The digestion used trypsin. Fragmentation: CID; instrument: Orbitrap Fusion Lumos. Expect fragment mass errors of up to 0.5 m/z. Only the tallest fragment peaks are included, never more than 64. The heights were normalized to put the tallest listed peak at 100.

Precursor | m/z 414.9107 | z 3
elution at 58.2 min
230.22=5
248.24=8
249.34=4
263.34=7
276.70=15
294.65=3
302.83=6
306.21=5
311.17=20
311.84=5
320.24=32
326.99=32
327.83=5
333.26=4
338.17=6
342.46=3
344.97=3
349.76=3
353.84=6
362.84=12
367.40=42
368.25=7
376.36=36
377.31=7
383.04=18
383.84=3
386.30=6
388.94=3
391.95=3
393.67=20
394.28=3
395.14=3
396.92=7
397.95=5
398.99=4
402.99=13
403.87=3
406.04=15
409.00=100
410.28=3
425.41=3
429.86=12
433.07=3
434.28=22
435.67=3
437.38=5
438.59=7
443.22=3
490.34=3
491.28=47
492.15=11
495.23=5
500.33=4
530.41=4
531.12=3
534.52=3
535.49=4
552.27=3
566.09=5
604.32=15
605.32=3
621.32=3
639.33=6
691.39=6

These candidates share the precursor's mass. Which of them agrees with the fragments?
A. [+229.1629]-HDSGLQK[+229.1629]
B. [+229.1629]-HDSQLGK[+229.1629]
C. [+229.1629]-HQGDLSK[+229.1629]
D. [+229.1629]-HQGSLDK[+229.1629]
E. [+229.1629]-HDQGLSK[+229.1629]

D = [+229.1629]-HQGSLDK[+229.1629].

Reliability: 0.99
What each peak is: 248.24 = b2^2 | 276.70 = b3^2 | 311.17 = b4-18^2 | 320.24 = b4^2 | 367.40 = b1 | 368.25 = b1+i | 376.36 = y1 | 377.31 = y1+i | 409.00 = precursor-18^3 | 429.86 = y6-18^2 | 434.28 = b6^2 | 491.28 = y2 | 492.15 = y2+i | 495.23 = b2 | 552.27 = b3 | 604.32 = y3 | 605.32 = y3+i | 639.33 = b4 | 691.39 = y4